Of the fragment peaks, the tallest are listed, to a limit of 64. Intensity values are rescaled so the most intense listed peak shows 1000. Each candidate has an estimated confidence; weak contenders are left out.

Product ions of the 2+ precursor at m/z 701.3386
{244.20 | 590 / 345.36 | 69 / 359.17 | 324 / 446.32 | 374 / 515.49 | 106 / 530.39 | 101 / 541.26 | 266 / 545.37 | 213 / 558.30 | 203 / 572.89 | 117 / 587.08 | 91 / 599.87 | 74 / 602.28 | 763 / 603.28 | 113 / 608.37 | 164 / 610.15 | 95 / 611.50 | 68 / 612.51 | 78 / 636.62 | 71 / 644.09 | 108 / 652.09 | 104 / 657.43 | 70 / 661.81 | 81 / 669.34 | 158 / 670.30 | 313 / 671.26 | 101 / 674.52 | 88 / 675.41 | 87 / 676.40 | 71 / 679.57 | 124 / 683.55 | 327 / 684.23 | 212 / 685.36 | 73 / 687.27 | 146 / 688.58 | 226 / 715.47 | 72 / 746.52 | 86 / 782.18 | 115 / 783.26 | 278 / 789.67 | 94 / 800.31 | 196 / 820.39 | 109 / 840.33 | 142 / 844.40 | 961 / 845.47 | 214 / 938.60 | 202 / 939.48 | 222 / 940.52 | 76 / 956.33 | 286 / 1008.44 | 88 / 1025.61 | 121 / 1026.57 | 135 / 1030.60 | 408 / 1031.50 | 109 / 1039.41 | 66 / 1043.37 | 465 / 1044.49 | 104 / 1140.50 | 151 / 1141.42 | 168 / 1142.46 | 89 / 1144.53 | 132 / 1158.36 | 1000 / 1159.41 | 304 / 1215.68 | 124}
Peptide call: GEANWELGVSDPK (confidence 99%)
Mods: none | Chemical formula: C61H92N16O22 | Calculated monoisotopic mass: 1400.6572 Da | Precursor error: +3.9 ppm | Explained intensity: 76% | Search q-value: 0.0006 | Residues the ladder does not order: G1-E2, P12-K13
Fragment matches:
244.20 y2
359.17 y3
446.32 y4
541.26 b5-NH3
545.37 y5
558.30 b5
572.89 y10²⁺
602.28 y6
603.28 y6 isotope
608.37 y11²⁺
669.34 b6-H2O
670.30 b6-NH3
671.26 b6-NH3 isotope
687.27 b6
715.47 y7
782.18 b7-H2O
783.26 b7-NH3
800.31 b7
840.33 b8-NH3
844.40 y8
845.47 y8 isotope
939.48 b9-NH3
940.52 b9-NH3 isotope
956.33 b9
1026.57 b10-NH3
1030.60 y9
1031.50 y9 isotope
1043.37 b10
1044.49 b10 isotope
1140.50 b11-H2O
1141.42 b11-NH3
1142.46 b11-NH3 isotope
1144.53 y10
1158.36 b11
1159.41 b11 isotope
1215.68 y11

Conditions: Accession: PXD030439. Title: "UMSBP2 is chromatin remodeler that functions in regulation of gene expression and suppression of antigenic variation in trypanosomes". The sample under study is from Trypanosoma brucei. Conditions of this sample: material: cell lysate; treatment: affinity pull-down with TbUMSBP2 bait; extract: high-salt eluate, SDS-PAGE gel band, tryptic digest. Cleavage enzyme: trypsin. The instrument in this experiment was LTQ Orbitrap; ions were fragmented by CID. The fragment scans are low resolution (about ±0.5 m/z).